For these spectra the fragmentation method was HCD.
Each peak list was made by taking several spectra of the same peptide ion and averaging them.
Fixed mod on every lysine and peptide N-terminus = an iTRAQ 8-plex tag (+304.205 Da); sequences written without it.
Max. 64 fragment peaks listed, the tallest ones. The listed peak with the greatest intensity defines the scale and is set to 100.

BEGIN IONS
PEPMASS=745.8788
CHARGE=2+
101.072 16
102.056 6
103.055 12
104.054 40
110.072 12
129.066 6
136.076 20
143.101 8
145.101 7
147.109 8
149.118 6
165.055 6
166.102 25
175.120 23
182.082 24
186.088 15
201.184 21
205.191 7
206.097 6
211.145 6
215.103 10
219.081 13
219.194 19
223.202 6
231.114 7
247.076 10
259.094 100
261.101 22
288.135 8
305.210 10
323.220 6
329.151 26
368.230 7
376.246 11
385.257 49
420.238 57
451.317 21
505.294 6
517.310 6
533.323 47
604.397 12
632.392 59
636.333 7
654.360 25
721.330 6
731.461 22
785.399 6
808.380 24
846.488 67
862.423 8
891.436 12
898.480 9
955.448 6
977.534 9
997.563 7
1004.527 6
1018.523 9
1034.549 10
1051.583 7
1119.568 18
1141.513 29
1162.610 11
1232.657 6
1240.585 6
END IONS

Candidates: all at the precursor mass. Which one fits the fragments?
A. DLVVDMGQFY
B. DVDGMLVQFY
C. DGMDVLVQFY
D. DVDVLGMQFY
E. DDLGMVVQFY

A

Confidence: firm
Fragment matches:
846.49 b5
632.39 b3
420.24 b1
533.32 b2
104.05 immonium M
329.15 y2
182.08 y1
731.46 b4
136.08 immonium Y
101.07 immonium Q
604.40 a3
1162.61 b8
305.21 tag ion
1034.55 b7
977.53 b6